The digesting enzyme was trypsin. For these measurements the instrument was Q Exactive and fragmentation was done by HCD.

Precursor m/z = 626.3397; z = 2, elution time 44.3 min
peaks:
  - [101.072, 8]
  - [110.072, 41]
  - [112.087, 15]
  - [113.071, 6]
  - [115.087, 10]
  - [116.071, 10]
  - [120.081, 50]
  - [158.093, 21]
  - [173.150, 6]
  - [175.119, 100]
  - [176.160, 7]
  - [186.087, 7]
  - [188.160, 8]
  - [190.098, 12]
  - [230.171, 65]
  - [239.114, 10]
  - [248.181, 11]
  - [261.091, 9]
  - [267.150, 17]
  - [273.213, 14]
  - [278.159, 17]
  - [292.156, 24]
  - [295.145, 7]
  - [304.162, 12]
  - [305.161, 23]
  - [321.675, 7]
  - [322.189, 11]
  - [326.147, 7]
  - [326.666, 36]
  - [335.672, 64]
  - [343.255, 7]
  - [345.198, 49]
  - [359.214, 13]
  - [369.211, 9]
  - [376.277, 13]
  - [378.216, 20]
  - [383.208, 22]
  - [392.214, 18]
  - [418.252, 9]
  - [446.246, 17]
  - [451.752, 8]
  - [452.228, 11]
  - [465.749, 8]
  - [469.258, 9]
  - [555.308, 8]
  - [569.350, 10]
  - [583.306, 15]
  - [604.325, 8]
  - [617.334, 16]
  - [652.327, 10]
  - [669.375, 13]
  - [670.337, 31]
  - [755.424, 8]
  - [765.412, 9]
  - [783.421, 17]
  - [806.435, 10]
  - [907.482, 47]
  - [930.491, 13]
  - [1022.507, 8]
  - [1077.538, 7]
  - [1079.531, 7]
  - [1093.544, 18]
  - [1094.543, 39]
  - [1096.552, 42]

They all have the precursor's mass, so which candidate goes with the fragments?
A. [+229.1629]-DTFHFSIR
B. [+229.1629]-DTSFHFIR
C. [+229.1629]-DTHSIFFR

The answer is C. Matches (b and y ions) = 6 for A, 6 for B and 15 for C.

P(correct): 0.99
Peak identities: 110.072 = H immonium, 112.087 = R-NH3 immonium, 120.081 = F immonium, 158.093 = y1-NH3+, 175.119 = y1+, 230.171 = tag ion, 239.114 = int. TH, 267.150 = int. FF-CO, 295.145 = int. FF, 305.161 = y2-NH3+, 322.189 = y2+, 326.147 = int. THS, 326.666 = b4-H2O++, 335.672 = b4++, 345.198 = b1+, 383.208 = b5-H2O++, 392.214 = b5++, 418.252 = a2+, 446.246 = b2+, 452.228 = y3-NH3+, 465.749 = b6++, 469.258 = y3+, 555.308 = a3+, 583.306 = b3+, 617.334 = parent-H2O++, 652.327 = b4-H2O+, 669.375 = y5+, 670.337 = b4+, 755.424 = a5+, 765.412 = b5-H2O+, 783.421 = b5+, 806.435 = y6+, 907.482 = y7+, 930.491 = b6+